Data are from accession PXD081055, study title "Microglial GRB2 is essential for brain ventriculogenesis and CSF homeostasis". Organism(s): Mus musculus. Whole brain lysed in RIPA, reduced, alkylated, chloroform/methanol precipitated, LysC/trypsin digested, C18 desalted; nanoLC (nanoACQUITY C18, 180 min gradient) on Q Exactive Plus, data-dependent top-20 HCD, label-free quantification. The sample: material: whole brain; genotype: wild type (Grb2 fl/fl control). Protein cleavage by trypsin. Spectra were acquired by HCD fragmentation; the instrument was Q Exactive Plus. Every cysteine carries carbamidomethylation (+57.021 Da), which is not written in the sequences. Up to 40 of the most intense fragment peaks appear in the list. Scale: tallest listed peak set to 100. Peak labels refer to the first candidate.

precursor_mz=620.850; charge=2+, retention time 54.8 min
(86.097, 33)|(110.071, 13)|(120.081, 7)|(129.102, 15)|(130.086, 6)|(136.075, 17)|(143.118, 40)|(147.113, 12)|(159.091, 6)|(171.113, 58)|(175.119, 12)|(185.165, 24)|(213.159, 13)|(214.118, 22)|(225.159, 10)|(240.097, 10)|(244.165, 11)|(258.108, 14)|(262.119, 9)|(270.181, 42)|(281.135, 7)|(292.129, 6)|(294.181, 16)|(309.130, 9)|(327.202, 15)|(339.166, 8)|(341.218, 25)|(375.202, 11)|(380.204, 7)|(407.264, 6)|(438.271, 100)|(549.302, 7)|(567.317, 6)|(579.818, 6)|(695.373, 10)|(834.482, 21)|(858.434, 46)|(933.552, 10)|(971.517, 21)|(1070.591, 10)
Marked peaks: immonium L/I = 86.097; y1-H2O = 129.102; y1-NH3 = 130.086; immonium Y = 136.075; a2 = 143.118; y1 = 147.113; b2 = 171.113; VI-CO internal = 185.165; VI internal = 213.159; QE-H2O internal = 240.097; y2 = 244.165; QE internal = 258.108; b3 = 270.181; YQ internal = 292.129; y3 = 341.218; y4 = 438.271; y5-H2O = 549.302; y5 = 567.317; y6 = 695.373; y7 = 858.434; y8 = 971.517; y9 = 1070.591
What it could be:
1) AVVIYQEPPPK (prob. 99%)
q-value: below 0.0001
Residues the ladder does not order: A1-V2